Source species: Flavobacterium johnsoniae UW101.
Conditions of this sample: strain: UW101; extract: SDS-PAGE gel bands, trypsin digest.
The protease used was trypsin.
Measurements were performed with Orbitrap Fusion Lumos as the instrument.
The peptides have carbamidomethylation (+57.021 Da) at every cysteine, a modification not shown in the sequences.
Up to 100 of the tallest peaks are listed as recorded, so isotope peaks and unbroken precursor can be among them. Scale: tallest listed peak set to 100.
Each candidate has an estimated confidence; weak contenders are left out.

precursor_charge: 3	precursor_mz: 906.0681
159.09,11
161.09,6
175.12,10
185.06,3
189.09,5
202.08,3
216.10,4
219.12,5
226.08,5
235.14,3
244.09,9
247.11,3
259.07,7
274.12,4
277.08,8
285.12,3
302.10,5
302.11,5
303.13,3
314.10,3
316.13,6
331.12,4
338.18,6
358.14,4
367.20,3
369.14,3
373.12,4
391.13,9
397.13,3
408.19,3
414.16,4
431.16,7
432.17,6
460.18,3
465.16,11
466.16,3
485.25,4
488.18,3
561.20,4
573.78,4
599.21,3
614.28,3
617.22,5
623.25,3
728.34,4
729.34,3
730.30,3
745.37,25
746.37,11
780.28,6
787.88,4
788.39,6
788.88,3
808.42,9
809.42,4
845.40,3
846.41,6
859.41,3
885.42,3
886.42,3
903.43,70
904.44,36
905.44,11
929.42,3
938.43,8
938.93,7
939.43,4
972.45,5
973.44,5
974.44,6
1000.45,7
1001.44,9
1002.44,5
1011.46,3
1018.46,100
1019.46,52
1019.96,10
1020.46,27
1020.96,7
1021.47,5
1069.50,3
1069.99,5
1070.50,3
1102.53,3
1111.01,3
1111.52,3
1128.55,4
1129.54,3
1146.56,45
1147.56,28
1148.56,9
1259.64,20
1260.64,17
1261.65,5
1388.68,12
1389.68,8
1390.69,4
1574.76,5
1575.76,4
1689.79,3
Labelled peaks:
y1 175.12
y2 338.18
y3 485.25
y5 745.37
y6 846.41
y7 903.43
y8 1018.46
y9 1146.56
y9++ 573.78
y10 1259.64
y11 1388.68
y12 1574.76
y12++ 787.88
y13 1689.79
y13++ 845.40
y15++ 938.43
y17++ 1069.50
b2 189.09
b3 303.13
b4 432.17
y5-NH3 728.34
y7-H2O 885.42
y8-H2O 1000.45
y8-NH3 1001.44
y9-H2O 1128.55
y15-H2O++ 929.42
y16-NH3++ 1011.46
b3-H2O 285.12
b4-H2O 414.16
b5-H2O 561.20
b6-CH4SO 614.28
a2 161.09
int SN 202.08
int NE-CO 216.10
int M(ox)V-CO 219.12
int NE-H2O 226.08
int NE 244.09
int M(ox)V 247.11
int EM(ox)-H2O 259.07
int DW-CO 274.12
int EM(ox) 277.08
int GED 302.10
int DW 302.11
int WE 316.13
int SNE 331.12
int NEM(ox)-H2O 373.12
int NEM(ox) 391.13
int PYF 408.19
int EDW 431.16
int YGED 465.16
int GEDW 488.18
imm W 159.09
int YGED isotope 466.16
y5-NH3 isotope 729.34
y5 isotope 746.37
y12++ isotope 788.39
y12++ 2nd isotope 788.88
y7-H2O isotope 886.42
y7 isotope 904.44
y7 2nd isotope 905.44
y15++ isotope 938.93
y15++ 2nd isotope 939.43
y8-NH3 isotope 1002.44
y8 isotope 1019.46
y8 2nd isotope 1020.46
y8 3rd isotope 1021.47
y17++ isotope 1069.99
y17++ 2nd isotope 1070.50
y9 isotope 1147.56
y9 2nd isotope 1148.56
y10 isotope 1260.64
y10 2nd isotope 1261.65
y11 isotope 1389.68
y11 2nd isotope 1390.69
y12 isotope 1575.76
Top hit: TSNEM(ox)VYGEDWEIKN(deam)GTPYFYR (confidence 0.99)
Chemical formula: C122H170N28O41S
Precursor error: +0.9 ppm
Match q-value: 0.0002
Taxon: Flavobacterium johnsoniae
Observed mass: 2715.182 Da
Stretches of unproven order: T1-S2, V6-Y7, G8-E9, P18-Y19